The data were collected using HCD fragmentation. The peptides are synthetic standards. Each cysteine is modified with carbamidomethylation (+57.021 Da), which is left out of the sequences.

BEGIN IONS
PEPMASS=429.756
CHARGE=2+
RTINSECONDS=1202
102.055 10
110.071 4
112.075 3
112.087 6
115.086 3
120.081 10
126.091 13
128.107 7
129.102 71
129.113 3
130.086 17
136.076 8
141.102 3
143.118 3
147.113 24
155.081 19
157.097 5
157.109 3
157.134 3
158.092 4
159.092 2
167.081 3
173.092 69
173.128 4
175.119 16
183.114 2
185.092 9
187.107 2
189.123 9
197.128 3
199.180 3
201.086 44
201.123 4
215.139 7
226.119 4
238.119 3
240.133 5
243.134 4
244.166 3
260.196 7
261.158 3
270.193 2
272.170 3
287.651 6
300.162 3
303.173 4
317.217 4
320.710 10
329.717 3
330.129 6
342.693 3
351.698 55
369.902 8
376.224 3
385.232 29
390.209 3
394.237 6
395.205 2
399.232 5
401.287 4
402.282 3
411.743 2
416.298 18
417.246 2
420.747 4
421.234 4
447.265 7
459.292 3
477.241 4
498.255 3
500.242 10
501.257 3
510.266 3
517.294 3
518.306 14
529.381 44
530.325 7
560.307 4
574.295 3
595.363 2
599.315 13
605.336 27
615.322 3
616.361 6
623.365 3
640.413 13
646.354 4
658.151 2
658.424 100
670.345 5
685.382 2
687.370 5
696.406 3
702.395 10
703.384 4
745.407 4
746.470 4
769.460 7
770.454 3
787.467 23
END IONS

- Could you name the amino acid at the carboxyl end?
  The residue is lysine (K).

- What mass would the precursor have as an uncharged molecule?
  857.497 Da, found by subtracting 1.00728 from the m/z and multiplying the difference by 2.

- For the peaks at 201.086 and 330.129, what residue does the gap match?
  Between the peaks lies a gap of 129.043, matching glutamate (E), for which the residue mass is 129.043.

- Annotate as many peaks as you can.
  147.11: y1; 260.20: y2; 416.30: y3; 529.38: y4; 658.42: y5; 329.72: y5++; 787.47: y6; 394.24: y6++; 201.09: b2; 330.13: b3; 599.32: b5; 300.16: b5++; 129.10: y1-H2O; 130.09: y1-NH3; 640.41: y5-H2O; 320.71: y5-H2O++; 769.46: y6-H2O; 385.23: y6-H2O++; 173.09: a2; 420.75: precursor-H2O++; 215.14: int(EI-CO); 243.13: int(EI); 270.19: int(IR); 399.23: int(EIR); 102.06: imm(E); 112.09: imm(R-NH3); 129.11: imm(R)

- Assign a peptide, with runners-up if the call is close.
  AEEIRIK (99%)

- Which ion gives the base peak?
  mz=658.424; ion=y5; description=the last 5 residues (EIRIK), charge 1+